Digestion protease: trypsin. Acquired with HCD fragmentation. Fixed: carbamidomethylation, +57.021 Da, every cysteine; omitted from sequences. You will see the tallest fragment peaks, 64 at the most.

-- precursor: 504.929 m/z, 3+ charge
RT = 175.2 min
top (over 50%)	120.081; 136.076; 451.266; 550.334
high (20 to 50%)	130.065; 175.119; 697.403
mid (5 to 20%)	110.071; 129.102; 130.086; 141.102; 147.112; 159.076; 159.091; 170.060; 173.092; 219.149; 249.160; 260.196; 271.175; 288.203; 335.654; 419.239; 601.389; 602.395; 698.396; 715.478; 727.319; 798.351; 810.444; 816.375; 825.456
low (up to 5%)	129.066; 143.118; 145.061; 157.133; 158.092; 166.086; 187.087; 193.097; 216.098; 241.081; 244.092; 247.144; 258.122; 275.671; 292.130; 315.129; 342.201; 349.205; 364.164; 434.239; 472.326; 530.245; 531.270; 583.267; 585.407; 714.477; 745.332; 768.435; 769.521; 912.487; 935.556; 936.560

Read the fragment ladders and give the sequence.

A neutral mass of 1511.765 Da follows from the precursor at m/z 504.929 with charge 3+.

From the C-terminus, the y series, with water plus one proton (19.018) as its origin:
y1 175.119: +156.101 = R
y2 288.203: +113.084 = L/I
y3 451.266: +163.063 = Y
y4 550.334: +99.068 = V
y5 697.403: +147.069 = F
y6 768.435: +71.032 = A
y7 825.456: +57.021 = G
y8 912.487: +87.031 = S
Subtracting the last y ion from MH+: 600.29 = residues not identified by this step

From the N-terminus, the b series, with one proton (1.007) as its origin:
b2 159.076: +158.069 = possibly A + S, or G + T
b? 530.245: +371.169 = residues not identified by this step
b? 745.332: +215.087 = possibly N + T, or Q + S
b? 816.375: +71.043 = A

Joining the ladders at b 530.245 and y 912.487: 71.05 = A

The steps fix <158.069><371.169>ASGAFVYLR, where a mass stands for residues that they leave open. L = Leu or Ile.

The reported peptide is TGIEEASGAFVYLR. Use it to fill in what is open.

158.069 = TG (calculated 158.069)
371.169 = IEE (calculated 371.169)
The peptide's calculated mass is 1511.762 Da.

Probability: 0.99
Peaks accounted for:
immonium F	120.081
int(GA)	129.066
immonium Y	136.076
int(SG)	145.061
y1-NH3	158.092
b2	159.076
y1	175.119
int(ASG)	216.098
int(FV-CO)	219.149
int(FV)	247.144
y2-NH3	271.175
y4^2	275.671
y2	288.203
y5^2	349.205
y3-NH3	434.239
y3	451.266
b5	530.245
y4	550.334
b6-H2O	583.267
y5	697.403
b8-H2O	727.319
b8	745.332
y6	768.435
b9	816.375
y7	825.456
y8	912.487